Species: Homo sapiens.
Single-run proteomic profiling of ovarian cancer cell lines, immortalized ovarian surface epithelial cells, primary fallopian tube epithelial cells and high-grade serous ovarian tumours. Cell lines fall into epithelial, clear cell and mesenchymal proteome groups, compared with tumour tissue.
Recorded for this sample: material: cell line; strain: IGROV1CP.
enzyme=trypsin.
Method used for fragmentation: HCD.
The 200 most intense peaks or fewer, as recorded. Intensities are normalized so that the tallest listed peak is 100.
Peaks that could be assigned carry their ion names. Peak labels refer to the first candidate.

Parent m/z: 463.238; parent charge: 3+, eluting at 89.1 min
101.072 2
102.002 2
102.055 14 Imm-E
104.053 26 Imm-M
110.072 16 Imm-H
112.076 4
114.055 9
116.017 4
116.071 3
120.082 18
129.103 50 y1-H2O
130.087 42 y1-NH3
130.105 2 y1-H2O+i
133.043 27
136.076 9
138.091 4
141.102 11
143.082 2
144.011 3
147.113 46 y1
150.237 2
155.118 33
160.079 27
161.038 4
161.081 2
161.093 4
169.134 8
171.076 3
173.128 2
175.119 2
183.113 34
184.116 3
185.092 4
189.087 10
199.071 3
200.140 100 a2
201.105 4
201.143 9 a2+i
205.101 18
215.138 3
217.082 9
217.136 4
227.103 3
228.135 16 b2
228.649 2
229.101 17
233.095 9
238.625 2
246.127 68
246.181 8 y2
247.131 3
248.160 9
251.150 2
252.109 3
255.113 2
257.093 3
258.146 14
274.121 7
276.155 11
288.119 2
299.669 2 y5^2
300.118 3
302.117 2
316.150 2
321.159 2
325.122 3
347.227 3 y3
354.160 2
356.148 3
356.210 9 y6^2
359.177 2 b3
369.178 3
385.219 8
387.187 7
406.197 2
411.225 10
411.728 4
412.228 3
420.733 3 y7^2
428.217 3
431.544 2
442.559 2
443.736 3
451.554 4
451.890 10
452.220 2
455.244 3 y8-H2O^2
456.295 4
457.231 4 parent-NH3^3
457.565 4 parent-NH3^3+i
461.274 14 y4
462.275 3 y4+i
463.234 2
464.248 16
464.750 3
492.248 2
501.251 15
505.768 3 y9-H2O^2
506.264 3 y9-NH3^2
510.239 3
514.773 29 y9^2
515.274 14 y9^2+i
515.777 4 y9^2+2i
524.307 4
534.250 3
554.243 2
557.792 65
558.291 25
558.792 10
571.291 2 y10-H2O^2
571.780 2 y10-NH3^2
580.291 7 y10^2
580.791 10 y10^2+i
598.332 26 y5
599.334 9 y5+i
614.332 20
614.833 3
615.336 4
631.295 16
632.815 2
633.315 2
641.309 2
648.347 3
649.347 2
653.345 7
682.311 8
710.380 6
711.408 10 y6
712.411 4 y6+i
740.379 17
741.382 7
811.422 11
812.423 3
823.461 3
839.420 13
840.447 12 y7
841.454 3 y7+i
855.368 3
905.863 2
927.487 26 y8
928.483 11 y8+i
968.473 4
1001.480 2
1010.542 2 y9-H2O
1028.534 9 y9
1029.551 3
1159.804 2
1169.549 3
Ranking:
1. NLMTSEIHNTVK isolated at M+1 [0.75]
2. N(+0.98)LMTSEIHNTVK [0.10]
A deamidated peptide is hard to tell from a heavier isotope of the unmodified one.
Species: Homo sapiens
Measured neutral mass: 1386.692 Da (M+1 peak)